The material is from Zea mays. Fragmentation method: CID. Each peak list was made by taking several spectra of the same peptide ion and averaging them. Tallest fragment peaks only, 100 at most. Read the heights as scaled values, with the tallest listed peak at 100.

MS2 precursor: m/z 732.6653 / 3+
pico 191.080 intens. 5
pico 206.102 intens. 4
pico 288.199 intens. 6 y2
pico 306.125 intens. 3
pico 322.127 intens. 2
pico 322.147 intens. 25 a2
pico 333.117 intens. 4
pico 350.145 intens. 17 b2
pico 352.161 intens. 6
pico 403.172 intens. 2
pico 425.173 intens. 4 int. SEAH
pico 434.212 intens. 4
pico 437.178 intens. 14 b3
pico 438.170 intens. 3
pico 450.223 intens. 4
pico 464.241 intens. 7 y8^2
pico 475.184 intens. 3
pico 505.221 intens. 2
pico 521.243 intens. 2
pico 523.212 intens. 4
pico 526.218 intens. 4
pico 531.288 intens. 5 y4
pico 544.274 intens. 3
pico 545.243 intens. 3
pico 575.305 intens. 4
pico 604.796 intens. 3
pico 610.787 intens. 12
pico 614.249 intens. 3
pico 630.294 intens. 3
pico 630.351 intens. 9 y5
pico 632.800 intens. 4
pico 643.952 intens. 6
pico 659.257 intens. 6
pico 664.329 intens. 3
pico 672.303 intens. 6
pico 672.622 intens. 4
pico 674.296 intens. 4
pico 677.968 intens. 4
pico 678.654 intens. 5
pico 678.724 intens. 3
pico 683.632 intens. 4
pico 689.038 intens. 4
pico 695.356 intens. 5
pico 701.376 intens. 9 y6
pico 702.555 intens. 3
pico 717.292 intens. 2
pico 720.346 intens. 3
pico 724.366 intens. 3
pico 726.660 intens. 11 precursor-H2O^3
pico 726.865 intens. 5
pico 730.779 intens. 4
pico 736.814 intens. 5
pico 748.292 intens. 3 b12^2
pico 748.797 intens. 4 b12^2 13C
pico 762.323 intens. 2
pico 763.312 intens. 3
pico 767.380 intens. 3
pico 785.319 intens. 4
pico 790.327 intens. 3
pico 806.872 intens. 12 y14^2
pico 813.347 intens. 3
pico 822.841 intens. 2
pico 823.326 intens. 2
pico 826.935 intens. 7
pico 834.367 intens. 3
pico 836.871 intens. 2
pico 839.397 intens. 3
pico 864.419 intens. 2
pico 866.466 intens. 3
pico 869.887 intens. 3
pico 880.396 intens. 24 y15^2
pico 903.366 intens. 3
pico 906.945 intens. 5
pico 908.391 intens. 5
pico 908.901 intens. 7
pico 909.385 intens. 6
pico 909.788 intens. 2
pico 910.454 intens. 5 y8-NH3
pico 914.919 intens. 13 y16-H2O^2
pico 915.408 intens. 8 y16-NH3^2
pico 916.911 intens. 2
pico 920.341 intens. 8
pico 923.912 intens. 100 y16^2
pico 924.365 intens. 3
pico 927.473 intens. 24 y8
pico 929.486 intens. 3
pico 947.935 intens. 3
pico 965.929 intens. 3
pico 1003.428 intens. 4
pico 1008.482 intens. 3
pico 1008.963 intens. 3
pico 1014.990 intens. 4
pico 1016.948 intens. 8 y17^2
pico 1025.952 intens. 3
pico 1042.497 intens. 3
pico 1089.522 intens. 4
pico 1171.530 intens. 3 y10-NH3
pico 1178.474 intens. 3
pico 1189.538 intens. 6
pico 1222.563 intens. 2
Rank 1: YWSFSEAHTC[Carbamidomethyl]PEAVENLR
Certainty: 99%
PTMs: carbamidomethylation on C10
Bonds covered: 9 of 17